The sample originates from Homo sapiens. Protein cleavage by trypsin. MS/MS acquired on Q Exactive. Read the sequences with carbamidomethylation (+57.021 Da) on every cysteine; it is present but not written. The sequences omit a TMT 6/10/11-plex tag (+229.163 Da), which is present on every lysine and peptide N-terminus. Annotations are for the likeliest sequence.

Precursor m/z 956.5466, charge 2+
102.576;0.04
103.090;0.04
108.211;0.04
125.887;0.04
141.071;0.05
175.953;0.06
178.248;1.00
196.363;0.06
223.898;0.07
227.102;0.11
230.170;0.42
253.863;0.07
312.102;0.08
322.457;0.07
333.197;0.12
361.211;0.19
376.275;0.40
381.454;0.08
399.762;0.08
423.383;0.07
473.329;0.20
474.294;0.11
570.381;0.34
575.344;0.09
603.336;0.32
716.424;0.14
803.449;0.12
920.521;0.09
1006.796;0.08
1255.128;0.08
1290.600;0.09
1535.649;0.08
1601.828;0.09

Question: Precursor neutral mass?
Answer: Neutral mass: 1911.079 Da; formula: (m/z − 1.00728) × 2.

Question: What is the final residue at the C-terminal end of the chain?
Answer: K, that is, lysine.

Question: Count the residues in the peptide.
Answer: The peptide is 13 residues long.

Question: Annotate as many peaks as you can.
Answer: 376.275 (y1); 473.329 (y2); 570.381 (y3); 361.211 (b1); 474.294 (b2); 603.336 (b3); 716.424 (b4); 803.449 (b5); 575.344 (a3); 230.170 (whole tag)

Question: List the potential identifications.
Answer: MLELSAPELEPPK (confidence 0.99)

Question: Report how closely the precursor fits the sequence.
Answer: Compared with the calculated m/z (956.5469), the error amounts to -0.3 ppm.

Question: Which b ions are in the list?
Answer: b1, b2, b3, b4 and b5.